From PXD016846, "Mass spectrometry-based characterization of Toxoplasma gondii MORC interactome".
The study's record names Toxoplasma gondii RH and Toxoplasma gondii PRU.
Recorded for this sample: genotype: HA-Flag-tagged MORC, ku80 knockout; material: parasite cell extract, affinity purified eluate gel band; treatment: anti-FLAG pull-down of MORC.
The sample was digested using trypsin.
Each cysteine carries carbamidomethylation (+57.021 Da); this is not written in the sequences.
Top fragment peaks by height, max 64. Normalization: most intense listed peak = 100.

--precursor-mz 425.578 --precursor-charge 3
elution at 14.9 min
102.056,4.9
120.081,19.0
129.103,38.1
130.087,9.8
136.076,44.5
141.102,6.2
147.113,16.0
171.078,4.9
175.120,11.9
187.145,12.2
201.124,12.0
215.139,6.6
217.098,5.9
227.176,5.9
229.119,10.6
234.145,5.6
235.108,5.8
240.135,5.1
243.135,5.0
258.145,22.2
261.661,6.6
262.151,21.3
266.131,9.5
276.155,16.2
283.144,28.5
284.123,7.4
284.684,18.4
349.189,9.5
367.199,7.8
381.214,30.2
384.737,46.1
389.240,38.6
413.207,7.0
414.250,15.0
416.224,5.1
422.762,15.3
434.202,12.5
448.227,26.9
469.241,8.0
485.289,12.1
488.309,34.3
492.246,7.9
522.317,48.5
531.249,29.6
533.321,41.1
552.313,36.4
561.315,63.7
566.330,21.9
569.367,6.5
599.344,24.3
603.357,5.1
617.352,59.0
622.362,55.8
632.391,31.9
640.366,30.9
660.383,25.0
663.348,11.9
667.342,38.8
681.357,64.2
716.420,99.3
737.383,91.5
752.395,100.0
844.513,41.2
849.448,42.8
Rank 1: ESTIKVEVLEK (confidence 0.99)
Modifications: none | Molecular formula: C56H99N13O20 | Theoretical neutral mass: 1273.7129 Da | Share of listed intensity explained: 29% | Protein match: glutamine--tRNA ligase (BN1205_007070, B6KTZ0) | Protein's organism: Toxoplasma gondii | Order not shown by the fragments: E1-I4
Peaks accounted for:
* 102.056 = a1
* 129.103 = y1-H2O
* 130.087 = y1-NH3
* 147.113 = y1
* 258.145 = y2-H2O
* 276.155 = y2
* 389.240 = y3
* 413.207 = b4-H2O
* 414.250 = y7-NH3(2+)
* 422.762 = y7(2+)
* 488.309 = y4
* 599.344 = y5-H2O
* 617.352 = y5
* 640.366 = b6-H2O
* 716.420 = y6
* 844.513 = y7